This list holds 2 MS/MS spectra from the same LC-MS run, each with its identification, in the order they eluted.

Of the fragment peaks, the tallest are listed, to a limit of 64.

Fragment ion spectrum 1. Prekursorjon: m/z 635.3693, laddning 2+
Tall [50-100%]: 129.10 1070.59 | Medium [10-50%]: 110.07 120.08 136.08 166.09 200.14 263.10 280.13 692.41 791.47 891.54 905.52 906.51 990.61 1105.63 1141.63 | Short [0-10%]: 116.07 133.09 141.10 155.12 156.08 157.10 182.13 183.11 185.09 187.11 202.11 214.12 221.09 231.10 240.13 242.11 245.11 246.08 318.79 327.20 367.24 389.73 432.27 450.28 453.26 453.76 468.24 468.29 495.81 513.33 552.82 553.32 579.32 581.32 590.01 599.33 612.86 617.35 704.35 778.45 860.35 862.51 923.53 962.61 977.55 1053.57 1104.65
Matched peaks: 1070.59 y9, 120.08 imm. F, 990.61 b9, 1141.63 y10, 280.13 y2, 891.54 b8, 263.10 y2-17, 166.09 y1, 200.14 b2, 692.41 PIRPDI internal, 778.45 b7, 579.32 PIRPD internal, 553.32 b10^2+ 13C, 962.61 a9, 327.20 IVN internal, 552.82 b10^2+, 183.11 b2-17, 389.73 b7^2+, 214.12 VN internal, 182.13 b2-18, 1104.65 b10, 367.24 PIR internal, 1053.57 y9-17, 495.81 b9^2+
Candidate: KAPIRPDIVNF
Match confidence: high
Mass error: -0.0 ppm
Backbone bonds with an ion: 6 of 10

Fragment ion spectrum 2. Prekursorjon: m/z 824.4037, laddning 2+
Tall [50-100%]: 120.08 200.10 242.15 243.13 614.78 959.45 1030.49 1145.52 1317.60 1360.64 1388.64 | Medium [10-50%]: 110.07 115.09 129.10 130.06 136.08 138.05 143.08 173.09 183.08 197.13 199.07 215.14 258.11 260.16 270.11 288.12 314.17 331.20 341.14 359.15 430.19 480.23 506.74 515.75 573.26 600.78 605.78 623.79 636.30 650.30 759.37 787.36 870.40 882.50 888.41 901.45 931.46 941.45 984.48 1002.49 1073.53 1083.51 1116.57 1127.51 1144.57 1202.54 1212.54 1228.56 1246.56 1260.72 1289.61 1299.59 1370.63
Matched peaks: 1388.64 b13, 1145.52 b10, 242.15 y2-18, 243.13 y2-17, 1360.64 a13, 959.45 b8, 1317.60 b12, 1030.49 b9, 200.10 AQ internal, 614.78 b11-18^2+, 623.79 b11^2+, 260.16 y2, 1289.61 a12, 270.11 ADT-18 internal, 888.41 b7, 1246.56 b11, 870.40 b7-18, 1002.49 a9, 941.45 b8-18, 650.30 b12-18^2+, 173.09 TA internal, 573.26 b10^2+, 787.36 b6, 359.15 TAAD internal, 143.08 AA internal, 314.17 y3-17, 1228.56 b11-18, 931.46 a8, 288.12 ADT internal, 115.09 AA-28 internal, 1127.51 b10-18, 506.74 b9-18^2+, 515.75 b9^2+, 331.20 y3, 1370.63 b13-18, 480.23 b8^2+, 258.11 AAD internal, 759.37 a6, 1299.59 b12-18
Candidate: EDLRSWTAADTAAQI
Match confidence: high
Mass error: +1.7 ppm
Backbone bonds with an ion: 8 of 14

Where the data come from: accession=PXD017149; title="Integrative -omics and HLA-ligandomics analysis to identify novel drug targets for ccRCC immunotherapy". The sample was sourced from Homo sapiens. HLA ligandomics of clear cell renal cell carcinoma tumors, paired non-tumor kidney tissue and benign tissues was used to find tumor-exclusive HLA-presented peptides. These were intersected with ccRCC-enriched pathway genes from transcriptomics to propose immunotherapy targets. HLA class I (W6/32) and class II (Tü39, L243) peptide complexes immunoaffinity purified from tissue; peptides analysed by reversed-phase nanoLC-MS/MS on LTQ Orbitrap, five technical replicates per sample; Proteome Discoverer search, unspecific cleavage, 5% FDR. Conditions of this sample: material: tumor tissue; clinical group: clear cell renal cell carcinoma; extract: HLA class II peptides (Tü39 and L243 immunoprecipitation). A protease was not used on the sample before the peptides were measured. Instrument used: LTQ Orbitrap. Fragmentation used: HCD.